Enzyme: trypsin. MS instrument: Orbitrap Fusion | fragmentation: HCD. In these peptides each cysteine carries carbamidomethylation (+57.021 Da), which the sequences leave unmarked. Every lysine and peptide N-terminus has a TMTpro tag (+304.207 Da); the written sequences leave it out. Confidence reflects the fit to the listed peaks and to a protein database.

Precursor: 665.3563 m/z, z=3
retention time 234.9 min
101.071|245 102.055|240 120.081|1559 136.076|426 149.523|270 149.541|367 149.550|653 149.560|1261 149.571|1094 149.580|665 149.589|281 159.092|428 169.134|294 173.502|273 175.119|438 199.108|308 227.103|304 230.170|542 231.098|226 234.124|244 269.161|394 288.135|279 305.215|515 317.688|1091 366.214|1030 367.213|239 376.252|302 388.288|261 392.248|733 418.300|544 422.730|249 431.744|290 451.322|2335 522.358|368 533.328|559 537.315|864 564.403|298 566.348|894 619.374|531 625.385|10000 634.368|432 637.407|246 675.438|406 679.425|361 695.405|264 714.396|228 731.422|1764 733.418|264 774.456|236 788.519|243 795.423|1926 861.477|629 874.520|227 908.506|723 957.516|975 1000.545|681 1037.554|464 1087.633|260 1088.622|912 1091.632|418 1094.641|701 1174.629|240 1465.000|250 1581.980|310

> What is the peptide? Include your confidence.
{"LDFDLEPEPPPAPPR": 0.99}

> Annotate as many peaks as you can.
102.06 (imm E), 120.08 (imm F), 175.12 (y1), 269.16 (y5^2), 305.22 (cleaved tag), 317.69 (y6^2), 366.21 (y7^2), 418.30 (b1), 533.33 (b2), 537.32 (y5), 634.37 (y6), 714.40 (y7-NH3), 731.42 (y7), 795.42 (b4), 908.51 (b5), 957.52 (y9), 1037.55 (b6)

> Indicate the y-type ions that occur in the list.
y1, y5, y6, y7 and y9.

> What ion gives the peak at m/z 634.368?
The peak at m/z 634.368 is y6: the last 6 residues (PPAPPR), charge 1+.

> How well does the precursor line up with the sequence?
Calculated m/z: 665.3567; error: -0.5 ppm.